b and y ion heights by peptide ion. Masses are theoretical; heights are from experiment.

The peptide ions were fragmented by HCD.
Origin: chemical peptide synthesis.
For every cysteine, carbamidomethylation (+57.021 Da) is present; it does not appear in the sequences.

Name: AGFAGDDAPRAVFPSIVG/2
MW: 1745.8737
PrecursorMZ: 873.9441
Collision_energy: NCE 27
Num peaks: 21
175.108 13 y2
276.134 19 b3
288.192 7 y3
347.171 15 b4
472.277 54 y5
515.241 7 b11++
564.775 15 b12++
619.345 18 y6
638.309 33 b13++
686.836 17 b14++
705.284 12 b8
730.352 40 b15++
786.894 19 b16++
836.428 28 b17++
1042.604 19 y10
1128.543 57 b12
1228.668 9 y12
1275.612 100 b13
1400.717 12 y14
1459.696 17 b15
1572.781 10 b16

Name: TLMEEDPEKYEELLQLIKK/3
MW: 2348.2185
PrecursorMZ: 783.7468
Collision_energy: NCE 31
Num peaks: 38
147.113 12 y1
215.139 98 b2
275.208 34 y2
346.180 9 b3
371.763 2 y6++
388.292 14 y3
428.305 2 y7++
475.222 5 b4
492.826 1 y8++
501.376 12 y4
604.265 2 b5
629.434 16 y5
638.879 2 y10++
683.298 3 b11++
702.927 10 y11++
719.292 3 b6
742.519 18 y6
747.819 4 b12++
767.448 2 y12++
804.361 3 b13++
815.974 75 y13++
855.603 11 y7
873.488 17 y14++
938.009 23 y15++
945.387 2 b8
984.645 10 y8
1002.530 44 y16++
1068.051 100 y17++
1073.482 2 b9
1113.688 12 y9
1124.593 4 y18++
1236.545 2 b10
1276.751 17 y10
1365.588 2 b11
1404.846 4 y11
1494.630 3 b12
1607.714 1 b13
1630.941 5 y13

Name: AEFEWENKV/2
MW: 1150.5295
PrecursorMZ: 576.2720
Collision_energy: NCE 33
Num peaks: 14
118.086 6 y1
201.087 100 b2
246.181 22 y2
348.155 17 b3
360.224 39 y3
476.232 2 y7++
477.198 7 b4
489.267 24 y4
663.277 4 b5
675.346 72 y5
792.320 2 b6
804.389 29 y6
951.457 45 y7
1080.500 2 y8

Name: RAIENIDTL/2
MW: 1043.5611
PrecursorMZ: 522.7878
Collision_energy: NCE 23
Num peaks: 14
132.102 22 y1
233.150 52 y2
292.661 2 b5++
341.230 9 b3
348.177 8 y3
349.203 11 b6++
406.717 17 b7++
457.241 50 b8++
461.261 1 y4
470.272 11 b4
584.315 39 b5
697.399 55 b6
812.426 100 b7
913.474 43 b8

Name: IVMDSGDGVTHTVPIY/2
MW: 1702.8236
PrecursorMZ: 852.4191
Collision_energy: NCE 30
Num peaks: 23
182.081 7 y1
213.160 74 b2
295.165 13 y2
344.200 2 b3
392.218 100 y3
459.227 5 b4
491.286 3 y4
607.280 6 b12++
656.814 3 b13++
705.340 4 b14++
718.308 3 b7
729.393 6 y6
830.441 8 y7
874.398 4 b9
986.531 7 y9
1112.504 6 b11
1158.579 9 y11
1213.552 23 b12
1245.611 12 y12
1312.620 50 b13
1360.638 15 y13
1491.678 24 y14
1590.747 4 y15

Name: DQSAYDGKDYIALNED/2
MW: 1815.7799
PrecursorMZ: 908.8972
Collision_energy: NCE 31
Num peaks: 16
134.045 4 y1
244.093 100 b2
263.087 10 y2
331.125 14 b3
377.130 27 y3
402.162 11 b4
490.214 9 y4
561.251 9 y5
664.294 7 b12++
980.396 9 b9
1143.459 18 b10
1252.569 6 y11
1256.543 16 b11
1327.580 22 b12
1415.633 7 y12
1440.664 9 b13

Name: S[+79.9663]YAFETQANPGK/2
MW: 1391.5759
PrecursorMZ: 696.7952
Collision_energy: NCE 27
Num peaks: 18
147.113 4 y1
204.134 4 y2
301.187 54 y3
331.069 21 b2
402.106 44 b3
415.230 13 y4
486.267 13 y5
496.246 4 y9++
531.764 2 y10++
549.174 2 b4
614.326 9 y6
715.373 41 y7
844.416 45 y8
978.360 1 b8
991.484 100 y9
1062.521 26 y10
1092.403 1 b9
1225.585 1 y11